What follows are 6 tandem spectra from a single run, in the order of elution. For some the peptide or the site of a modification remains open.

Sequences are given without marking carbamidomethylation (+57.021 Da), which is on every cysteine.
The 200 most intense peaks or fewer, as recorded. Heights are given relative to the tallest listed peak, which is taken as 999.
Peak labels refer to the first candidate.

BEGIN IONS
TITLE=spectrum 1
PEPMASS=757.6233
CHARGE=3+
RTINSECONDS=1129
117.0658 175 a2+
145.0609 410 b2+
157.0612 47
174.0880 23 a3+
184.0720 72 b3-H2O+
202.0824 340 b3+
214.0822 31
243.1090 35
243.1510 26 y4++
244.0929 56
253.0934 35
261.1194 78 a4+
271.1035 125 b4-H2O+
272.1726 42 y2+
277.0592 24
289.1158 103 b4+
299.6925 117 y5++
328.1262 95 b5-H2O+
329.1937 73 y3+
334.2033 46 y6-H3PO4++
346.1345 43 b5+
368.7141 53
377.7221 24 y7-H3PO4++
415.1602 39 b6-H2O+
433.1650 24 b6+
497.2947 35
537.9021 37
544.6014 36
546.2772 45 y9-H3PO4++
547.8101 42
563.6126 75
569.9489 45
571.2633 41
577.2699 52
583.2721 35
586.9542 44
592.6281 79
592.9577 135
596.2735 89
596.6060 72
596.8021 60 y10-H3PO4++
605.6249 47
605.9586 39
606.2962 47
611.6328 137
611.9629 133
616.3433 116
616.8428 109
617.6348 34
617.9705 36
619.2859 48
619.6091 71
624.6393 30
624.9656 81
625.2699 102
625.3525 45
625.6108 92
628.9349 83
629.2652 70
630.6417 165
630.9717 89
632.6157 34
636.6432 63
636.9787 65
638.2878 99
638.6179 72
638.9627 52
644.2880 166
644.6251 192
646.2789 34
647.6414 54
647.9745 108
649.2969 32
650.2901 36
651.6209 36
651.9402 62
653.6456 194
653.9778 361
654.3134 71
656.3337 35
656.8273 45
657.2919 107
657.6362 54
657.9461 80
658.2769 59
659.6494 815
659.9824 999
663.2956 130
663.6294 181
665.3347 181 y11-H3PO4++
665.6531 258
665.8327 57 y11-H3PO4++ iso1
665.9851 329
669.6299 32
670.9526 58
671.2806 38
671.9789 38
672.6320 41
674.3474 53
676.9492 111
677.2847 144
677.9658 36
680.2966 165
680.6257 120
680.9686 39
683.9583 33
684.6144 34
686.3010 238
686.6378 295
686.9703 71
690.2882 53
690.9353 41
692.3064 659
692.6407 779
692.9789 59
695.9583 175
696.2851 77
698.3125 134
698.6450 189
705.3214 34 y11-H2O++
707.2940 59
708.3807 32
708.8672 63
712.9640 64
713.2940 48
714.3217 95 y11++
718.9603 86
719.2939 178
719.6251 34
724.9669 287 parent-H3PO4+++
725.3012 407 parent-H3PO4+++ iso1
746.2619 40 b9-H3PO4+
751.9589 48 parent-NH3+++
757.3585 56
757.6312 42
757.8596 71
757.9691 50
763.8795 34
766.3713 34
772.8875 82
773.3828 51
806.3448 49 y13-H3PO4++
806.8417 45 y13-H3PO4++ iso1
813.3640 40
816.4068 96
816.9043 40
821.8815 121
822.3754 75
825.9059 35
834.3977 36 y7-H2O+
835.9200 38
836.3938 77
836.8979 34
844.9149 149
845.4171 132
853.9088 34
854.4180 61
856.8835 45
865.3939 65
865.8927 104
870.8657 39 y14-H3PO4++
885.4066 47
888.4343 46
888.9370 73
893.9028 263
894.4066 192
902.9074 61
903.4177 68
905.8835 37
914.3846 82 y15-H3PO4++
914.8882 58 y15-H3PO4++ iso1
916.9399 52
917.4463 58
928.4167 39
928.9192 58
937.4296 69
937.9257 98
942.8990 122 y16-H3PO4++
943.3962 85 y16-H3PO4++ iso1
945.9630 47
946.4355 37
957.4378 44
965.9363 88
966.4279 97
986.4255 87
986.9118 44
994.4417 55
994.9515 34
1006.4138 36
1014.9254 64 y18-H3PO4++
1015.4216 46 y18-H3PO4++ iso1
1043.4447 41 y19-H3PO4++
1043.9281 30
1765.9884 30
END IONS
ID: SGGSGSES[Phospho]DHTT[Phospho]RSS[Phospho]LRGPR
Assignment confidence: weak
Alternative assignments: SGGSGSES[Phospho]DHTTRS[Phospho]S[Phospho]LRGPR (very weak); SGGSGSES[Phospho]DHTT[Phospho]RS[Phospho]SLRGPR (very weak); SGGSGSES[Phospho]DHT[Phospho]TRSS[Phospho]LRGPR (very weak)
The peaks do not settle the modification site.

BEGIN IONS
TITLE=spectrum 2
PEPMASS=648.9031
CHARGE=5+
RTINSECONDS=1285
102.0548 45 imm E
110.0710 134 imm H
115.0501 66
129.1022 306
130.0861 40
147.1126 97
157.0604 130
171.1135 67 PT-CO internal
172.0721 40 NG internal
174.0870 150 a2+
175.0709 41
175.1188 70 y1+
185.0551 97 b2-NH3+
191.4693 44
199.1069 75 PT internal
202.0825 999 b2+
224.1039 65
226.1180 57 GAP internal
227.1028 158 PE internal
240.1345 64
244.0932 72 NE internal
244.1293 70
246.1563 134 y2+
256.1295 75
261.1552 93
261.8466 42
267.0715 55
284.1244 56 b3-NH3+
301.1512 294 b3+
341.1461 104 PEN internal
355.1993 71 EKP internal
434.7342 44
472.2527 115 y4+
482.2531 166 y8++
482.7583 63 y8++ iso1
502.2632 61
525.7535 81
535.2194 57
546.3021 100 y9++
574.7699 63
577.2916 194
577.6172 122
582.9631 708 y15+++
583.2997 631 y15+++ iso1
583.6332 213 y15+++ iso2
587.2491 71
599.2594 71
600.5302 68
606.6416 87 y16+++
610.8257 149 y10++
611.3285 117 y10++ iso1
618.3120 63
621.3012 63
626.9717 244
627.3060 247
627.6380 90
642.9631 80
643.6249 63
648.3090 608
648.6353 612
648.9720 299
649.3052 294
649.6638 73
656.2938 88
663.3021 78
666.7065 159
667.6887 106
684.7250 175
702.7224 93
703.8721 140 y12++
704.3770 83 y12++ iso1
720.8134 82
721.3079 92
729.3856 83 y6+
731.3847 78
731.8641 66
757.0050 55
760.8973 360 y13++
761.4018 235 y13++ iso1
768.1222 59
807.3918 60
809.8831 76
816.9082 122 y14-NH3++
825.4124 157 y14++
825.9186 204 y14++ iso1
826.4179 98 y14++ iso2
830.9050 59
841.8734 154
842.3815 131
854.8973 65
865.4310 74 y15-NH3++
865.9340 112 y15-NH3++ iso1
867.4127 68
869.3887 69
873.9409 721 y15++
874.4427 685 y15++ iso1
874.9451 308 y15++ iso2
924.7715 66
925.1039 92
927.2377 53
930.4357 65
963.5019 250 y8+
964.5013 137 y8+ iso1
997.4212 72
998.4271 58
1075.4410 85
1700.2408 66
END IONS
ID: SNVVS[Phospho]PTKNEDNGAPENSVEKPHEKPEAR via the M+1 peak
Assignment confidence: weak
Alternative assignments: SNVVSPT[Phospho]KNEDN[Deamidated]GAPENSVEKPHEKPEAR (very weak); SNVVSPT[Phospho]KNEDNGAPENSVEKPHEKPEAR via the M+1 peak (very weak); SNVVSPT[Phospho]KN[Deamidated]EDNGAPENSVEKPHEKPEAR (very weak)

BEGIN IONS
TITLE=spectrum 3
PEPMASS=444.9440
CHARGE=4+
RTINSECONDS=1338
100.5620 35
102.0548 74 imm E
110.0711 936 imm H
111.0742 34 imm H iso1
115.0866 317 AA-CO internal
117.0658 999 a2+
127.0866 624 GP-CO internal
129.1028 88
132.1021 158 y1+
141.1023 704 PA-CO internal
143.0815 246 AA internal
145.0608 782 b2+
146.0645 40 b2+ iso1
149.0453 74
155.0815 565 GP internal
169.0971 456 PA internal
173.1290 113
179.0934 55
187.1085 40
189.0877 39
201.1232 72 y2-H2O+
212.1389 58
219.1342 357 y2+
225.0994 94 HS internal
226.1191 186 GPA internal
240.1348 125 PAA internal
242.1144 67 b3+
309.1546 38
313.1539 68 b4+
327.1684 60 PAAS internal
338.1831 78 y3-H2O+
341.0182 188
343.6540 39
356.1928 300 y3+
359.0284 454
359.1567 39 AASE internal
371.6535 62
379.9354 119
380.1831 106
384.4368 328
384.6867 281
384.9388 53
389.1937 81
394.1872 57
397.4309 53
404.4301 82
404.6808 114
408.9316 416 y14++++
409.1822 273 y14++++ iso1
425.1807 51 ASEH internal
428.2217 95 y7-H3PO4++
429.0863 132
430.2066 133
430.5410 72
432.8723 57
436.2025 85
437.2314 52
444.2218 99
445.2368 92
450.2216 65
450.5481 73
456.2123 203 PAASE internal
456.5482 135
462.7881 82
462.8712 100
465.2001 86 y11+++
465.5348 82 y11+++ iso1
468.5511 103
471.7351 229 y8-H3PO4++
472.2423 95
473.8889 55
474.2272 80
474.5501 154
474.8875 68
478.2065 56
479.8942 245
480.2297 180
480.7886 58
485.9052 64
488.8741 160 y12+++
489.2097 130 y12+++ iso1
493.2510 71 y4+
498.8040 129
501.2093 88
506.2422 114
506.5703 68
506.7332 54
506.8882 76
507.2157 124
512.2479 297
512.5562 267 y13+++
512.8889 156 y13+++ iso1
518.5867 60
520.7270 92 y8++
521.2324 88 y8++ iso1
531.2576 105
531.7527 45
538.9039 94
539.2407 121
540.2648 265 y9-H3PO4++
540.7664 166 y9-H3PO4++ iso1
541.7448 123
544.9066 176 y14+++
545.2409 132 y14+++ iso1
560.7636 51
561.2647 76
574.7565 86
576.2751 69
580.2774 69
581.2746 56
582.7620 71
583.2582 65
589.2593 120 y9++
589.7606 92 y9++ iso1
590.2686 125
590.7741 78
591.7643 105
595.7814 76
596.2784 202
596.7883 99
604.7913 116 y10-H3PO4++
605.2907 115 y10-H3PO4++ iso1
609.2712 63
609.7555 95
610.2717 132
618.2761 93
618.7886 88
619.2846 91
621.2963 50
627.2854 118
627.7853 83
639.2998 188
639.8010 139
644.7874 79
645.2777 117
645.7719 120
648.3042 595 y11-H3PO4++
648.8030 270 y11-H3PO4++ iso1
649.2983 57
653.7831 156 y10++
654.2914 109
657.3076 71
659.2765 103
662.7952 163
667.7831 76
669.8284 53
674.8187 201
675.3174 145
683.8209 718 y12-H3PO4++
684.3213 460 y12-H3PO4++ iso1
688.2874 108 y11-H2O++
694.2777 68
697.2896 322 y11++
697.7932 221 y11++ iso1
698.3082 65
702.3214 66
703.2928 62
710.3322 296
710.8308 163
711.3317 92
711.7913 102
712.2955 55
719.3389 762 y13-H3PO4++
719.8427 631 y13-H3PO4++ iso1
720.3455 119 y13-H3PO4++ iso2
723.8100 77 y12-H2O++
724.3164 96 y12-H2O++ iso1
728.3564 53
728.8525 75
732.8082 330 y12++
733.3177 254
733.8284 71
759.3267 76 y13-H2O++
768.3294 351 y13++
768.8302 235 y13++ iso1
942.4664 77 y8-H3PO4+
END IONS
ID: SGPAASEHSHRS[Phospho]HHSL
Assignment confidence: moderate
Alternative assignments: SGPAASEHS[Phospho]HRSHHSL (very weak)
The peaks do not settle the modification site.

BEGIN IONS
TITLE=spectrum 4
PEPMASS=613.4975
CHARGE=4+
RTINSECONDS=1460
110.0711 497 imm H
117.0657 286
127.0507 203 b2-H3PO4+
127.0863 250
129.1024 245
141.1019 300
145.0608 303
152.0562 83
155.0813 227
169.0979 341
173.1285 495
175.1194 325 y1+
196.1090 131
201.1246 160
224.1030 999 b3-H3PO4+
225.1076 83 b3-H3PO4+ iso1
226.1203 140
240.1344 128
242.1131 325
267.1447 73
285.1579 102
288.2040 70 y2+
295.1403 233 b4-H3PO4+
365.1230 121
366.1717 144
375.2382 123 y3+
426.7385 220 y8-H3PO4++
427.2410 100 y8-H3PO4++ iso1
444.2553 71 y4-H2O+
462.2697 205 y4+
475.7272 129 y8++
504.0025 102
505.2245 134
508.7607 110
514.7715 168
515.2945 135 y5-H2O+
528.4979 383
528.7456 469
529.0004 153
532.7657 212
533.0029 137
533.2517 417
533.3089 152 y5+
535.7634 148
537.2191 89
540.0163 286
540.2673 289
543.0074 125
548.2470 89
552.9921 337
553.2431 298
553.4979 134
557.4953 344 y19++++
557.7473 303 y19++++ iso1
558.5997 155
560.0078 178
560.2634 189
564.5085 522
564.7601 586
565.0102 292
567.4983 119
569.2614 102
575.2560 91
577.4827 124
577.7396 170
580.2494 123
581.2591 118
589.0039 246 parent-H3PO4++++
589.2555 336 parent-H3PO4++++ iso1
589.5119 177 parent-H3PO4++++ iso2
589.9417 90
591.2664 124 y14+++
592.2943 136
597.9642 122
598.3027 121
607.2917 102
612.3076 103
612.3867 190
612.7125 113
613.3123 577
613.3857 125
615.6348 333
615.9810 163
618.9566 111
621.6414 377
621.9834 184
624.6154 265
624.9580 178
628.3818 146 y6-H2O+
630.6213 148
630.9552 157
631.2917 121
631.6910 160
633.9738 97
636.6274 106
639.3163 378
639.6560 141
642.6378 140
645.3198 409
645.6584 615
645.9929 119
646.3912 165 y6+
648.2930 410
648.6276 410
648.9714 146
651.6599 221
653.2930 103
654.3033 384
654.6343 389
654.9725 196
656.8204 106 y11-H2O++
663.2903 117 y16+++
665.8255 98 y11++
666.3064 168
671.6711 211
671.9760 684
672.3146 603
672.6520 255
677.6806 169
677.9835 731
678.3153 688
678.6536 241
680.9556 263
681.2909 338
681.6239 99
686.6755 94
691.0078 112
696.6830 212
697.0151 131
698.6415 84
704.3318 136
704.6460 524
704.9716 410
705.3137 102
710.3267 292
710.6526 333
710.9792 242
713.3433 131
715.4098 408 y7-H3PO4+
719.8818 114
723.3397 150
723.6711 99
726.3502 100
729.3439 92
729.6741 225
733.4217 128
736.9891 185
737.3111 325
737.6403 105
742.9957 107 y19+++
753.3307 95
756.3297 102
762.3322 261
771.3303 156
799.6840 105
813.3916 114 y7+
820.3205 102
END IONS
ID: S[Phospho]GPAASEHS[Phospho]HRSHHS[Phospho]LASSLR
Assignment confidence: very weak
Alternative assignments: SGPAAS[Phospho]EHS[Phospho]HRSHHS[Phospho]LASSLR (very weak); SGPAASEHS[Phospho]HRS[Phospho]HHS[Phospho]LASSLR (very weak); S[Phospho]GPAAS[Phospho]EHSHRSHHS[Phospho]LASSLR (very weak)
The peaks do not settle the modification site.

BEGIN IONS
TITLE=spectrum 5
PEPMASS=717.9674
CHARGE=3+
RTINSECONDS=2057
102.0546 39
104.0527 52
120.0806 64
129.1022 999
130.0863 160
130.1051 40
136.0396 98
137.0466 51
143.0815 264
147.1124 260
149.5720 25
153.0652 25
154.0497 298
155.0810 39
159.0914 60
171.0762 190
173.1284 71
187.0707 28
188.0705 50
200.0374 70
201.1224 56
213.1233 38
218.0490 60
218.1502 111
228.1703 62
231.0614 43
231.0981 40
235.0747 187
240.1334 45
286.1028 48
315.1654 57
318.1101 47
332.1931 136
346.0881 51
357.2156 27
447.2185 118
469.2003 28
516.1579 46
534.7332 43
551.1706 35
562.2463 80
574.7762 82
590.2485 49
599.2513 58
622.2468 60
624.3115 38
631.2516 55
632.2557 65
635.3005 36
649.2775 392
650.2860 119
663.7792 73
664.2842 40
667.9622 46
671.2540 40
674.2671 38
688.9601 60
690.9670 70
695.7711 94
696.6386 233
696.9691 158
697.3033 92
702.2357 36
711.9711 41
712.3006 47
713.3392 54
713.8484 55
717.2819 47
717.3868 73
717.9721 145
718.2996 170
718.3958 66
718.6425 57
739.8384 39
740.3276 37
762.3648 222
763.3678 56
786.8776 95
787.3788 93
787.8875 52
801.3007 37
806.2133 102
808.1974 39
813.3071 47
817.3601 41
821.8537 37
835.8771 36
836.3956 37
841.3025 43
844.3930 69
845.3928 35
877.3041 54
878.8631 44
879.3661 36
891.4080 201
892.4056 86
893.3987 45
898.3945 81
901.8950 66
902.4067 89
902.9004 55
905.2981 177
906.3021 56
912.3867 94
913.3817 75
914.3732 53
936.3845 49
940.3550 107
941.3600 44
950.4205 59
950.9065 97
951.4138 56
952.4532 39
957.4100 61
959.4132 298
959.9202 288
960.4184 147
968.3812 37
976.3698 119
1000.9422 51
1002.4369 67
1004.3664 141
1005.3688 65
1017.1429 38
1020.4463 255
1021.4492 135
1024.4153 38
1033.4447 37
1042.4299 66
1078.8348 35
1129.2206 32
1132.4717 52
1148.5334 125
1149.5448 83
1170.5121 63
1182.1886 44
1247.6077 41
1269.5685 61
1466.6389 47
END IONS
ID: unassigned

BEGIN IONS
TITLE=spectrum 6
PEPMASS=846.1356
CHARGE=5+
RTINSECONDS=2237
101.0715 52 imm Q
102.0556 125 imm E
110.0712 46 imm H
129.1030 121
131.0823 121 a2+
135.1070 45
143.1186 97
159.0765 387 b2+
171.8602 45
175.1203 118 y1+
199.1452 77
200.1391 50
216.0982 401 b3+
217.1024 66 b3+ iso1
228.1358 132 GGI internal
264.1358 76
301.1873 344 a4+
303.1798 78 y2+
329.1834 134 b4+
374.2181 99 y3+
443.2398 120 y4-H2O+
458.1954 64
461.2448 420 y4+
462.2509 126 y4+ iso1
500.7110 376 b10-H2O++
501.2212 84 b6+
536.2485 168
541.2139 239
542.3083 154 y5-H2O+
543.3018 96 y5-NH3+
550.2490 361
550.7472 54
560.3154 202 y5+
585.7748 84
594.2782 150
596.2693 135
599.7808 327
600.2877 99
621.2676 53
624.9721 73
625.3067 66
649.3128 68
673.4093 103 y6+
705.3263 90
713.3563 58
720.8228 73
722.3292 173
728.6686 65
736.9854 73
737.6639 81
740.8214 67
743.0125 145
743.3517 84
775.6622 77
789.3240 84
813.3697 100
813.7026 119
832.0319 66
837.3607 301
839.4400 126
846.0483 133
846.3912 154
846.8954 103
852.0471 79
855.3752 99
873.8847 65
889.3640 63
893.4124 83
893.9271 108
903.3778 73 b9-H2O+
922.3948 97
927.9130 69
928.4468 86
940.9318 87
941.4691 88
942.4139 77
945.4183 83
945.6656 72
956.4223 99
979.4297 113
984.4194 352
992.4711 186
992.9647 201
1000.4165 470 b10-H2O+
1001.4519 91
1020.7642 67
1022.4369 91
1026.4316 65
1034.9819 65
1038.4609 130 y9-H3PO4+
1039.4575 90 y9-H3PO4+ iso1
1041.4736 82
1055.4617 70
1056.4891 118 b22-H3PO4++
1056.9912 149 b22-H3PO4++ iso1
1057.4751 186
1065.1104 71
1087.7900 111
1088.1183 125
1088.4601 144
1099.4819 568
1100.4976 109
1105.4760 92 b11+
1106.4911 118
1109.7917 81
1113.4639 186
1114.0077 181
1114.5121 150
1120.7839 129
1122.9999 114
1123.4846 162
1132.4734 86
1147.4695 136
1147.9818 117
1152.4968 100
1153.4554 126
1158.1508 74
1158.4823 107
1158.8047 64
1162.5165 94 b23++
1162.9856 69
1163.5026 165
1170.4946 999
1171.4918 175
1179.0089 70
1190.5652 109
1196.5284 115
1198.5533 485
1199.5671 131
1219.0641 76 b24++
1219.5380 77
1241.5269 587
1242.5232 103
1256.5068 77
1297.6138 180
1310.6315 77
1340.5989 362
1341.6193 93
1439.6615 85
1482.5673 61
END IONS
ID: TGGIGDS[Phospho]RPPSFHPHAGGGSQENLDNDT[Phospho]ET[Phospho]DS[Phospho]LVSAQR
Assignment confidence: very weak
Alternative assignments: TGGIGDSRPPSFHPHAGGGS[Phospho]QENLDNDT[Phospho]ET[Phospho]DS[Phospho]LVSAQR (very weak); TGGIGDSRPPS[Phospho]FHPHAGGGSQENLDNDT[Phospho]ET[Phospho]DS[Phospho]LVSAQR (very weak); TGGIGDS[Phospho]RPPSFHPHAGGGSQENLDNDT[Phospho]ETDS[Phospho]LVS[Phospho]AQR (very weak)
The peaks do not settle the modification site.

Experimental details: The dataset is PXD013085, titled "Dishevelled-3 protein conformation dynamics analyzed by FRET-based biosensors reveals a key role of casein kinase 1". organism=Homo sapiens. The study examines how casein kinase 1 epsilon (CK1ε) controls the conformation of Dishevelled-3 (DVL3) in the Wnt pathway. For mass spectrometry, FLAG-DVL3 was overexpressed in HEK293 cells with or without the studied kinase, immunoprecipitated and gel-separated, and the DVL3 band was analysed for protein identification and phosphosites. Sample conditions: strain: HEK293; material: immunoprecipitated FLAG-DVL3 gel band from cells; genotype: FLAG-DVL3 overexpression; extract: TiO2 phosphopeptide enrichment; method: nanoLC-MS/MS DDA HCD, 65 min gradient. Peptides were produced with trypsin as the protease. MS/MS fragmentation: HCD.